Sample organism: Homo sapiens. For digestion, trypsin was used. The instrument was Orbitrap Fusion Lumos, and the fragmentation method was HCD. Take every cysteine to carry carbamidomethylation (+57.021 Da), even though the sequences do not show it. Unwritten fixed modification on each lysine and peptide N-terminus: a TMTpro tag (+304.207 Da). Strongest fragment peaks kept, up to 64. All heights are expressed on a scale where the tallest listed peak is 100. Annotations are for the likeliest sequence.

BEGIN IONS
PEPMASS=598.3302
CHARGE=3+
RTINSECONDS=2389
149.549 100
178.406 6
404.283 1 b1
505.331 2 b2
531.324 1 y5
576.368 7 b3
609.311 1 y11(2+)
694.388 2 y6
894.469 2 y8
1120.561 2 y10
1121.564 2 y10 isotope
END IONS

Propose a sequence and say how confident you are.
  VTAPPEAEYSGLVR [90%]

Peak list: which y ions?
y5, y6, y8, y10 and y11.

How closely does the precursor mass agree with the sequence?
The computed m/z is 598.3303; the error is therefore -0.2 ppm.

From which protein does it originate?
Integrin alpha-5 (ITGA5, P08648), residues 695 to 708.

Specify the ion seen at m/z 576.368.
At m/z 576.368: b3, corresponding to the first 3 residues (VTA), charge 1+.